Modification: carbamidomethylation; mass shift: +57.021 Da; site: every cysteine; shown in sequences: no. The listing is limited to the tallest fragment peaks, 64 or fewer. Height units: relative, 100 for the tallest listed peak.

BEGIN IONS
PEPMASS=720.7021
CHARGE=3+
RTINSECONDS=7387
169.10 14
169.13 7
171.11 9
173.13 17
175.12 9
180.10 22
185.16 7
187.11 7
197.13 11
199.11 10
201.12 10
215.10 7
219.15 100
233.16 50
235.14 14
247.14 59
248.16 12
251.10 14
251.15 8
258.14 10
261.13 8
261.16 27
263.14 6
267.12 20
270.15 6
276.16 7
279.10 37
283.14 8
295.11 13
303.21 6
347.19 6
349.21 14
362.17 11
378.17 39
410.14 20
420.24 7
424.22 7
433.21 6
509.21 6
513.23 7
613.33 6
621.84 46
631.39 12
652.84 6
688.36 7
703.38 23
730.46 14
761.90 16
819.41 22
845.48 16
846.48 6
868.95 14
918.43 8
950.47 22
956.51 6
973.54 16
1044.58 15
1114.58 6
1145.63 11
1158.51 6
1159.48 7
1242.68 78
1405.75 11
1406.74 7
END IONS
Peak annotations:
303.21,y2 +RK
631.39,y5 +TNI
730.46,y6 +V
845.48,y7 +D
973.54,y8 +Q
1044.58,y9 +A
1145.63,y10 +T
1242.68,y11 +P
621.84,y11++
1405.75,y12 +Y
703.38,y12++
247.14,b2 +VF
956.51,y8-NH3
613.33,y11-NH3++
219.15,a2
171.11,int PT-CO
173.13,int VT-CO
187.11,int VD-CO
199.11,int PT
201.12,int VT
215.10,int VD
251.10,int DY-CO
261.13,int YP
267.12,int YM-CO
270.15,int PTA
279.10,int DY
295.11,int YM
362.17,int FVD
378.17,int VDY
410.14,int DYM
433.21,int YPTA
509.21,int VDYM
513.23,int PTAQD
Top hit: VFVDYMYPTAQDVTNIRK
Certainty: 0.99
Molecular formula: C98H150N24O29S
Monoisotopic mass: 2159.0721 Da
Precursor error: +5.7 ppm
Share of listed intensity explained: 64%
Bonds covered: 10 of 17
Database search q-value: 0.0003
Precursor neutral mass: 2159.084 Da

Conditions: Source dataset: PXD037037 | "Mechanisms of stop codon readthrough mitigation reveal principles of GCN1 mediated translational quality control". Species listed for the study: Caenorhabditis elegans and Homo sapiens. Digestion protease: trypsin. Mass spectrometer: Q Exactive HF. Fragmentation method: HCD.